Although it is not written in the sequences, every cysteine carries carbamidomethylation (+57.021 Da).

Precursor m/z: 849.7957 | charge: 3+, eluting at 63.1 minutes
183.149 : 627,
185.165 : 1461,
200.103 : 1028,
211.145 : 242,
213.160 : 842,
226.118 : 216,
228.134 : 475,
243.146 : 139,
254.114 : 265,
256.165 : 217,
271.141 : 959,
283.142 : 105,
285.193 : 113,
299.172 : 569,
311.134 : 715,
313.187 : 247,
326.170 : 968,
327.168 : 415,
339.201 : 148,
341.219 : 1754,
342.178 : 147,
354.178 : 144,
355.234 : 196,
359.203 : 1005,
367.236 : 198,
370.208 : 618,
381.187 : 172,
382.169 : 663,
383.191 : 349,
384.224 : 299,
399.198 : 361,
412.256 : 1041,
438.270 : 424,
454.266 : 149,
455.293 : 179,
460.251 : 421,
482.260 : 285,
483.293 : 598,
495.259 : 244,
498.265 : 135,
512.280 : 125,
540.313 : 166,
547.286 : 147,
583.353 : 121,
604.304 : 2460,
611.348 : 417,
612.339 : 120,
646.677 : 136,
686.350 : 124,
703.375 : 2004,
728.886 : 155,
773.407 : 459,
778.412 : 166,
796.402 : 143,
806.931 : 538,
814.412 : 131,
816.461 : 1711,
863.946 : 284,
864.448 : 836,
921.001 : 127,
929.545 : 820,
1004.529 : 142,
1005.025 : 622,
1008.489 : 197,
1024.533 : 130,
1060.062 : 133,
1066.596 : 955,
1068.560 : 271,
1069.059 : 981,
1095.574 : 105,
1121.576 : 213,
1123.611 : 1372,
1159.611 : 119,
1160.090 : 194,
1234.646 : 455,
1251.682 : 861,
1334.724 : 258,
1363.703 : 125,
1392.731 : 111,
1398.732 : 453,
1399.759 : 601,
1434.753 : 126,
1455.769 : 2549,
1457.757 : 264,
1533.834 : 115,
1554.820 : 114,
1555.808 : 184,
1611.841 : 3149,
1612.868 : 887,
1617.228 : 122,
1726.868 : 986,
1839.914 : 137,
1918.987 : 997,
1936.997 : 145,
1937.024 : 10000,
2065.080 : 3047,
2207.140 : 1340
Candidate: IVQAAGAPIDGVGFQGHLIVGSTPSR
Reliability: 0.99
Alternatives: none
Chemical formula: C113H183N33O34
Calculated monoisotopic mass: 2546.3605 Da
Precursor error: +1.9 ppm
Share of listed intensity explained: 78%
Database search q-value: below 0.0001
Taxon: Sordaria macrospora
Observed mass: 2546.365 Da
Ions assigned:
1937.024: y19
1611.841: y16
2065.080: y21
1455.769: y14
604.304: y6
703.375: y7
341.219: b3
816.461: y8
185.165: a2
1123.611: y11
2207.140: y23
412.256: b4
200.103: internal QA
359.203: y3
1918.987: y19-H2O
1726.868: y17
326.170: internal PID
271.141: internal QAA
1066.596: y10
1251.682: y12
213.160: b2
929.545: y9
183.149: internal PI-CO
370.208: internal VQAA
483.293: b5
299.172: internal VQA
228.134: internal VQ
1234.646: y12-NH3
1398.732: y13
460.251: y4
611.348: b7
383.191: internal PIDG
482.260: internal PIDGV
863.946: y17²⁺
1068.560: y22²⁺
211.145: internal PI
226.118: internal GAP
540.313: b6
339.201: internal GAPI
547.286: y5
342.178: y3-NH3
1004.529: y20²⁺
1060.062: y22-NH3²⁺
1024.533: y21-NH3²⁺
686.350: y7-NH3
583.353: a7
1159.611: y24-NH3²⁺
1554.820: y15
1095.574: y23-NH3²⁺

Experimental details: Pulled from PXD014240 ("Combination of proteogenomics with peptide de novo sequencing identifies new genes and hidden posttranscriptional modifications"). The sample analysed here came from Sordaria macrospora. Conditions of this sample: strain: R19027 (wild type); genotype: wild type; genome: PRJNA391581; material: mycelium; time: 7 days; medium: BMM liquid medium; method: trypsin digestion, pH 8. Cleavage enzyme: trypsin.